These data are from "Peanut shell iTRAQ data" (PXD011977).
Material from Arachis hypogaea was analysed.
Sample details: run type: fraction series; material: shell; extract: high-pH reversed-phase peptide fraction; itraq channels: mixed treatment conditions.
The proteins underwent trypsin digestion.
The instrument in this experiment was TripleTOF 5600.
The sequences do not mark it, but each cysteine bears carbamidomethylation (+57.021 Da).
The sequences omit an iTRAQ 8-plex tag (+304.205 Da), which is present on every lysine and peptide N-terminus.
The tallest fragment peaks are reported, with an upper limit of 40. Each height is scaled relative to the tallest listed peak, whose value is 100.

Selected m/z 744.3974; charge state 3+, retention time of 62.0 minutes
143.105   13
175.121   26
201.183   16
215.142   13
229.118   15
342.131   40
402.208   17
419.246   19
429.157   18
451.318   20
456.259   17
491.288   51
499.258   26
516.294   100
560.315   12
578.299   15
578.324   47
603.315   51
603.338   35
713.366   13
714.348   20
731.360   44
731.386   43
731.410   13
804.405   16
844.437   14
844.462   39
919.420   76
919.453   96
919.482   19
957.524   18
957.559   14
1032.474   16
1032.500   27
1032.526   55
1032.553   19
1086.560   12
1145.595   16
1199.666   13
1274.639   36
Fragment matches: y1 175.121 | internal-DI 229.118 | internal-PED 342.131 | y3-NH3 402.208 | y3 419.246 | internal-SPED 429.157 | b1 491.288 | y4-NH3 499.258 | y4 516.294 | b2-H2O 560.315 | b2 578.324 | y5 603.315 | y6-H2O 713.366 | y6-NH3 714.348 | y6 731.386 | b4 804.405 | y7 844.462 | b5 919.453 | y8 957.559 | b6 1032.526 | b7 1145.595 | y10 1199.666 | b8 1274.639
Peptide matches:
1. WSPEDILELLQSPPFR [99%]
Chemical formula: C97[13C]7H159N24[15N]O29
Explained intensity: 67%
Cleavages seen: 13 of 15
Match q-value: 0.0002
Protein match: Pru domain-containing protein (Ahy_B03g064552, A0A444ZZT1)
Position in protein: 249-264
Species: Arachis hypogaea